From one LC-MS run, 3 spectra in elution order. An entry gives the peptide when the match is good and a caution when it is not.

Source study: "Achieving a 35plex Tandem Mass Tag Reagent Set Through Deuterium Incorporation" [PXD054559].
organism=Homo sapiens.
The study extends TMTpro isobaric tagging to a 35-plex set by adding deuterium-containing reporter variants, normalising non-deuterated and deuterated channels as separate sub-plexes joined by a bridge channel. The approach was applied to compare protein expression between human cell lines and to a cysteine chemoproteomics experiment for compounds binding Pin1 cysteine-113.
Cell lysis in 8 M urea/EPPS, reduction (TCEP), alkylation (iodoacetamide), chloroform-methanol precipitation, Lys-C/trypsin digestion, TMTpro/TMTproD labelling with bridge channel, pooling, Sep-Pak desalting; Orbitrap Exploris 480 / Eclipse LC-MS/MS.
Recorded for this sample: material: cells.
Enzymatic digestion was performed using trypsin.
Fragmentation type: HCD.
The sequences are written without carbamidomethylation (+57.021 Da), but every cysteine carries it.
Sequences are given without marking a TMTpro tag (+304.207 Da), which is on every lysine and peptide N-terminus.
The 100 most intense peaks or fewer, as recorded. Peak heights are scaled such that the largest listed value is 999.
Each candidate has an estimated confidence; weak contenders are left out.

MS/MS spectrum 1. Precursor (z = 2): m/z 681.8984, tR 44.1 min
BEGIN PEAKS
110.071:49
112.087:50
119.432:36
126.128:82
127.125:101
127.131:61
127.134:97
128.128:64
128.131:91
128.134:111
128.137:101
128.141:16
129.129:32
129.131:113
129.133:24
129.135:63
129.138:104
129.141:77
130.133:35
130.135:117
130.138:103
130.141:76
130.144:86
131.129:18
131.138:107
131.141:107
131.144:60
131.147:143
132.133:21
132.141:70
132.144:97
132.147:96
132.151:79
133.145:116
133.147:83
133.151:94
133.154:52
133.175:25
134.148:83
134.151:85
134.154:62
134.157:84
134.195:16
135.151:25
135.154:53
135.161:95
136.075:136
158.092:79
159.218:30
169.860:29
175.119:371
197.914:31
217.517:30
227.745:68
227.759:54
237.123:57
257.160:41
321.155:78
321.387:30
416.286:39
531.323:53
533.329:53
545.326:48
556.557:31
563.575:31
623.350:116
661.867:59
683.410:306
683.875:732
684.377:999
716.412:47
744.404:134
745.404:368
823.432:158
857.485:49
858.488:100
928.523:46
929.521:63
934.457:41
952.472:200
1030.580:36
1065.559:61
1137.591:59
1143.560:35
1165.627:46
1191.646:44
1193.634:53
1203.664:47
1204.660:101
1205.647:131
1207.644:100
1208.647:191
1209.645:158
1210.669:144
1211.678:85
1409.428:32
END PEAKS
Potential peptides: no confident match

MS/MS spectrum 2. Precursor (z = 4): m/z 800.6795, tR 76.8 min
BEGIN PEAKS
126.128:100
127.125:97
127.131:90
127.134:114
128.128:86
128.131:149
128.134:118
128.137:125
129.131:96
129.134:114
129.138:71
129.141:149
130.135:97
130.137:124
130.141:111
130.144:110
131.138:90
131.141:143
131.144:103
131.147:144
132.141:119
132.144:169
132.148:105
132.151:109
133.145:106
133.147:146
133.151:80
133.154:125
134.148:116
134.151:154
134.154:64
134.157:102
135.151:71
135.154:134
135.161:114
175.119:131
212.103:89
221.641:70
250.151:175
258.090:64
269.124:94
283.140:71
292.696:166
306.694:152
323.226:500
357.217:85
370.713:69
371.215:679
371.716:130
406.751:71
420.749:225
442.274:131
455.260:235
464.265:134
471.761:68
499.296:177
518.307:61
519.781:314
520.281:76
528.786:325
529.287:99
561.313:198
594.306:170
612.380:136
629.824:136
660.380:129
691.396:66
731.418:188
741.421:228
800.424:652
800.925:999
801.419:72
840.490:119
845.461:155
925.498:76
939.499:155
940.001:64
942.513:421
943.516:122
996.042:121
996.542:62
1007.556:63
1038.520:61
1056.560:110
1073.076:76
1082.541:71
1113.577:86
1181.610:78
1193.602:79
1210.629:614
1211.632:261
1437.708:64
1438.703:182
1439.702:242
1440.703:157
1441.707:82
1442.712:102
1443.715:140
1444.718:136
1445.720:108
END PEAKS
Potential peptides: unknown

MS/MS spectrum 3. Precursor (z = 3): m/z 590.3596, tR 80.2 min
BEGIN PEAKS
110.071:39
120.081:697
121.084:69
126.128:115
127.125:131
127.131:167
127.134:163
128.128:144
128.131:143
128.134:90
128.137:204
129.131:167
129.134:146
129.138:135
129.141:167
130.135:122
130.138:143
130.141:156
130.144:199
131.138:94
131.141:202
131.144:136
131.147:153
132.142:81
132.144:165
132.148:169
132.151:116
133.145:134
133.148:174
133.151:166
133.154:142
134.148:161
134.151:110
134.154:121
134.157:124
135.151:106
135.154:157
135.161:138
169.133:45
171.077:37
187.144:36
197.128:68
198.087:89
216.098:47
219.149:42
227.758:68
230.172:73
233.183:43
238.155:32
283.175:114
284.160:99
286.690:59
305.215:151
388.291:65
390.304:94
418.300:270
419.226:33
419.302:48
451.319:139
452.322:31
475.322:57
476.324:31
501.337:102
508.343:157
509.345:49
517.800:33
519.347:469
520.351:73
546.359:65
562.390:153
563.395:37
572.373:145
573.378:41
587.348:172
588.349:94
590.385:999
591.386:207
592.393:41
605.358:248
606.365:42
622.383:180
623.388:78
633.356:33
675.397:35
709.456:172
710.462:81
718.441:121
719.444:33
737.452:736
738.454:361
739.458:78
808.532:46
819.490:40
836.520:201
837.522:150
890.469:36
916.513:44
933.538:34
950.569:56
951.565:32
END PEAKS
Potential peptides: unassigned